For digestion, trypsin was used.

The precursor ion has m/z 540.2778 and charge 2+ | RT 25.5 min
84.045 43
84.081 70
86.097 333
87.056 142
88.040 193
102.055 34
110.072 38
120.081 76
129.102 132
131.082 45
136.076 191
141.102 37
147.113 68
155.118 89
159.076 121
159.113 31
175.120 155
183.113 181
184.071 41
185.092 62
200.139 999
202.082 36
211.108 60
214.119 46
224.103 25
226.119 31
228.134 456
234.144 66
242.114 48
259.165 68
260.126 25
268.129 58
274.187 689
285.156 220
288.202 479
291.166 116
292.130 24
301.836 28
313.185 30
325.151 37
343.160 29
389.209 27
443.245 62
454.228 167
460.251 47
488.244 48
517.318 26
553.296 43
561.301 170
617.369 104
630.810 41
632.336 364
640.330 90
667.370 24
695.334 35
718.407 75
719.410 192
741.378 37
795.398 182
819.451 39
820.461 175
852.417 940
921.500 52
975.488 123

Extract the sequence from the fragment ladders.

With a charge of 2+, the precursor at m/z 540.2778 amounts to 1078.541 Da as a neutral molecule.

y ions in order from the C-terminus, measured from water plus a proton (19.018):
y1 175.120: +156.102 = R
y2 274.187: +99.067 = V
y3 389.209: +115.022 = D
y4 460.251: +71.042 = A
y5 561.301: +101.050 = T
y6 632.336: +71.035 = A
y7 795.398: +163.062 = Y
y8 852.417: +57.019 = G
Step from the last y ion to MH+: 227.13 = a gap that may be A + R, or L/I + N, or Q + V (this step gives no order)

The b ions, taken from the N-terminus, build up from a proton (1.007):
b2 228.134: +227.127 = a gap that may be A + R, or L/I + N, or Q + V (this step gives no order)
b3 285.156: +57.022 = G

From these steps alone: <227.127>GYATADVR.

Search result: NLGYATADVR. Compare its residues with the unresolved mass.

227.127 = NL (calculated 227.127)
Its calculated mass is 1078.541 Da, and the precursor gives 1078.541.

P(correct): 99%
Fragment matches: imm L/I (86.097), a1+ (87.056), imm D (88.040), imm Y (136.076), y1+ (175.120), a2+ (200.139), b2-NH3+ (211.108), b2+ (228.134), b3-NH3+ (268.129), y2+ (274.187), b3+ (285.156), int(GYA) (292.130), y3+ (389.209), y4+ (460.251), y5+ (561.301), y6+ (632.336), y7+ (795.398), y8+ (852.417)